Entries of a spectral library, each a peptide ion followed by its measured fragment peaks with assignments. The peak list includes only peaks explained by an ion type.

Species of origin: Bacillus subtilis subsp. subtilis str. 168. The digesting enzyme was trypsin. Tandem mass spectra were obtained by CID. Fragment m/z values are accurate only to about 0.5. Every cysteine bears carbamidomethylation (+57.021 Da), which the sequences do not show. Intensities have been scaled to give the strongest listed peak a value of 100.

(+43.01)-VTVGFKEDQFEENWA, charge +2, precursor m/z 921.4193
400.24 (4)[b4] 795.30 (7)[y6]
804.47 (4)[b7] 850.86 (23)[y14^2]
877.20 (100)[b14^2] 891.36 (6)[a8]
1047.48 (9)[b9] 1323.56 (6)[b11]
1324.71 (6)[b11+i] 1452.78 (4)[b12]
1566.83 (7)[b13] 1567.80 (7)[b13+i]
Conf.: fairly confident